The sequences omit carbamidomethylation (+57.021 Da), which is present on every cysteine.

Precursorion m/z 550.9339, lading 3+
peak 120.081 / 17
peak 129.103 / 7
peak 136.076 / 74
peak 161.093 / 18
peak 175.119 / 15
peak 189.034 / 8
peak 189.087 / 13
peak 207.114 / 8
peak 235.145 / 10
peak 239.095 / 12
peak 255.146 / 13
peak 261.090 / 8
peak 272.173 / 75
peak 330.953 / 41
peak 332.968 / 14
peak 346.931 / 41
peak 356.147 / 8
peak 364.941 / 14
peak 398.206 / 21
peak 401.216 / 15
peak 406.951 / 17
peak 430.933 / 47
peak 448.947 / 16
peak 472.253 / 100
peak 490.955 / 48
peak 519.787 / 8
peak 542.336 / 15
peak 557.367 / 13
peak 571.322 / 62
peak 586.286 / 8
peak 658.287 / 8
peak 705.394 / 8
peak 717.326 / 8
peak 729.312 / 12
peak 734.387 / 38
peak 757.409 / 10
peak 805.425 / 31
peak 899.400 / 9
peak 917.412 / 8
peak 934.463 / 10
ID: TSPTAQMEAYVAEPR
Estimated probability: 0.99
Competing matches: none in contention
Mods: none | Elemental formula: C70H111N19O25S | Share of listed intensity explained: 59% | Organism: Homo sapiens | Neutral mass: 1649.780 Da
Fragment ions: 136.076 is immonium Y; 161.093 is a2; 175.119 is y1; 189.087 is b2; 255.146 is y2-NH3; 261.090 is internal ME; 272.173 is y2; 398.206 is internal PTAQ; 401.216 is y3; 472.253 is y4; 571.322 is y5; 586.286 is b6; 658.287 is internal PTAQME; 717.326 is b7; 734.387 is y6; 805.425 is y7; 899.400 is b9-H2O; 917.412 is b9; 934.463 is y8

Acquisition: The sample material stems from Homo sapiens. Precursors were fragmented using HCD.